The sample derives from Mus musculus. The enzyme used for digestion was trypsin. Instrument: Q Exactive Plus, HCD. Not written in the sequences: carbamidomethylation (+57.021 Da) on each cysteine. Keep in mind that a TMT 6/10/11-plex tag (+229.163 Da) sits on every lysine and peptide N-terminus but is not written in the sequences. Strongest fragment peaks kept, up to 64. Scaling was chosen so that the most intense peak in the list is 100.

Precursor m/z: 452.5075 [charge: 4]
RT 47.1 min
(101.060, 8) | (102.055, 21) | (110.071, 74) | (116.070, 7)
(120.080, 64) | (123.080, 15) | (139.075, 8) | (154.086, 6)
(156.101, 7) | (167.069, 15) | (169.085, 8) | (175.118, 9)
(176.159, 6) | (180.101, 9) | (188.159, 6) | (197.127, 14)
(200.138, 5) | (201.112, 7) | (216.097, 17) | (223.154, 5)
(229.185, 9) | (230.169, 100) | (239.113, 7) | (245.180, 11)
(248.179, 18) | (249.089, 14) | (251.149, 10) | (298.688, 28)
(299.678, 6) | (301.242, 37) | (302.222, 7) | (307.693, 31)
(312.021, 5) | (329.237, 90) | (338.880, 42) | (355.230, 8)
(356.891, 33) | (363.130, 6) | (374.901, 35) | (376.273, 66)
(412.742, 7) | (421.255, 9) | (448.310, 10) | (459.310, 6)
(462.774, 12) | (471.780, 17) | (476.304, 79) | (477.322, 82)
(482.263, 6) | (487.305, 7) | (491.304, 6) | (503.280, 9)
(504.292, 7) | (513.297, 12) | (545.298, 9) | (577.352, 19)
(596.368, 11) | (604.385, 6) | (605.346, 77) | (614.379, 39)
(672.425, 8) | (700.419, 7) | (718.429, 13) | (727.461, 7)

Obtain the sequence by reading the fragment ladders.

Taking the precursor at m/z 452.5075 with its charge of 4+, we get a neutral mass of 1806.001 Da.

The y ladder begins at 19.018 (water plus a proton) and is read from the C-terminus:
y1 376.273: +357.255 = K(+229.16)
y2 477.322: +101.049 = T
y3 614.379: +137.057 = H
y4 727.461: +113.082 = L/I
Interval from the last y ion to the full peptide (MH+): 1079.55 = residues left unassigned

b series (read from the N-terminus; start 1.007, a proton):
b1 329.237: +328.230 = V with the terminal +229.16
b2 476.304: +147.067 = F
b3 605.346: +129.042 = E
b4 718.429: +113.083 = L/I

Given the precursor mass, the b ion at 718.429 and the y ion at 727.461 break bonds that are 362.13 apart: residues left unassigned

These steps get as far as VFEL[gap 362.13]LHTK, leaving the gaps open. Each L may be isoleucine.

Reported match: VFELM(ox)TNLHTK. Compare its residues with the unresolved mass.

362.13 Da is M(ox)TN, whose residues add up to 362.126.
Whole peptide: calculated 1806.012 Da, measured 1806.001.

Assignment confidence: 0.99
Ion assignments: Imm-E 102.055, Imm-H 110.071, Imm-F 120.080, internal TN 216.097, internal LH-CO 223.154, whole tag 230.169, internal HT 239.113, internal M(ox)T 249.089, internal LH 251.149, y3-H2O++ 298.688, a1 301.242, y3++ 307.693, b1 329.237, y4-H2O++ 355.230, internal M(ox)TN 363.130, y1 376.273, y5-NH3++ 412.742, y5++ 421.255, a2 448.310, y2-H2O 459.310, y6-H2O++ 462.774, y6++ 471.780, b2 476.304, y2 477.322, y7-CH4SO++ 513.297, y7++ 545.298, a3 577.352, y3-H2O 596.368, b3 605.346, y3 614.379, b4-H2O 700.419, b4 718.429, y4 727.461